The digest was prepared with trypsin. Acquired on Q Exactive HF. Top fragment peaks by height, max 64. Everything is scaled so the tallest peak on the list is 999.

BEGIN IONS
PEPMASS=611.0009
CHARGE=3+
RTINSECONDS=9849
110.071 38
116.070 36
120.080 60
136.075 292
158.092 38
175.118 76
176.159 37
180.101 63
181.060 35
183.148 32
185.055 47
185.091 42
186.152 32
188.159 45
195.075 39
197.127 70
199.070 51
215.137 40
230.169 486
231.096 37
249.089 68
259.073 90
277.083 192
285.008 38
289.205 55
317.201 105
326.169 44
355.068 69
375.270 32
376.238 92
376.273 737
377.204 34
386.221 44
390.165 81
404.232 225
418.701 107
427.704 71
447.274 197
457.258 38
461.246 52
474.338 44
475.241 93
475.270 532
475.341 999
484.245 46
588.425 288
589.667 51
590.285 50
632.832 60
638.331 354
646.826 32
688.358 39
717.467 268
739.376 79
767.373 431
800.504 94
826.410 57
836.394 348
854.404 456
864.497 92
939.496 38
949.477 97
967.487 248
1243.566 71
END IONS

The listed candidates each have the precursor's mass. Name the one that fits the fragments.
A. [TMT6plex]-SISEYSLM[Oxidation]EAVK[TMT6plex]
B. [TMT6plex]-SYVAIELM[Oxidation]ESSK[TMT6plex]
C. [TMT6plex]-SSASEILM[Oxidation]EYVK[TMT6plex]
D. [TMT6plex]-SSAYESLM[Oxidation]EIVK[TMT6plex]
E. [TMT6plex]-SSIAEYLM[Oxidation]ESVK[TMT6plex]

Option D, [TMT6plex]-SSAYESLM[Oxidation]EIVK[TMT6plex]. Match counts for b and y ions: 3 for A, 4 for B, 5 for C, 13 for D and 4 for E.

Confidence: 0.99
Peak labels:
475.341	y2
376.273	y1
475.270	b3
230.169	cleaved tag
854.404	b6
767.373	b5
638.331	b4
836.394	b6-H2O
136.075	immonium Y
588.425	y3
717.467	y4
967.487	b7
404.232	b2
447.274	a3
277.083	internal M[Oxidation]E
317.201	b1
949.477	b7-H2O
800.504	y5-CH4SO
864.497	y5
376.238	a2
259.073	internal M[Oxidation]E-H2O
390.165	internal LM[Oxidation]E
739.376	a5
1243.566	b9
249.089	internal M[Oxidation]E-CO
826.410	a6
289.205	a1
589.667	precursor-CH4SO^3
386.221	b2-H2O
939.496	a7
457.258	b3-H2O